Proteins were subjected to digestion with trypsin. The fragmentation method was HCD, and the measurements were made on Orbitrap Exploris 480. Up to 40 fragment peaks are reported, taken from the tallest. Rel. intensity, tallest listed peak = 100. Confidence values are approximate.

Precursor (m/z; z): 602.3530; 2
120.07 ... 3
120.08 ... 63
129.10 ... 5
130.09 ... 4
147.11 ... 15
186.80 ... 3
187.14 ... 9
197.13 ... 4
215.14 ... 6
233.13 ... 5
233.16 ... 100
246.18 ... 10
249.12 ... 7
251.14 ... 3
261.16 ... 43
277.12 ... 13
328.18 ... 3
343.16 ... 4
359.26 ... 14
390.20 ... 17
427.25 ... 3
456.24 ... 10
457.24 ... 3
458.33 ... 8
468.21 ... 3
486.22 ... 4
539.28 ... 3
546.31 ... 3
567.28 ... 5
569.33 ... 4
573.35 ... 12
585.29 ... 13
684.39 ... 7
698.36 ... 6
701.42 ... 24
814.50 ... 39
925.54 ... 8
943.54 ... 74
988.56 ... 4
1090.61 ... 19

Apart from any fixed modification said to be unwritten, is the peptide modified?
Modifications to report: none.

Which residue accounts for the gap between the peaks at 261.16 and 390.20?
The gap comes to 129.04. The residue that fits is glutamate (E), residue mass 129.04.

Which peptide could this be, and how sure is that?
1) LFELQDVIVK | high

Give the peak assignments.
y1: 147.11
y2: 246.18
y3: 359.26
y4: 458.33
y5: 573.35
y6: 701.42
y7: 814.50
y8: 943.54
y9: 1090.61
b2: 261.16
b3: 390.20
y1-H2O: 129.10
y1-NH3: 130.09
y6-NH3: 684.39
y8-H2O: 925.54
a2: 233.16
internal FE-CO: 249.12
internal FE: 277.12
internal DVI: 328.18
internal QDV: 343.16
internal DVIV: 427.25
internal LQDV: 456.24
internal ELQD: 486.22
F immonium: 120.08

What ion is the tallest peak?
Assignment for m/z 233.16: a2, i.e. the first 2 residues (LF), charge 1+, minus CO.

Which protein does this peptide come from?
Phenylalanine--tRNA ligase beta subunit (fars-3, Q19713), residues 475 to 484.

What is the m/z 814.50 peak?
That peak, m/z 814.50, is y7: the last 7 residues (LQDVIVK), charge 1+.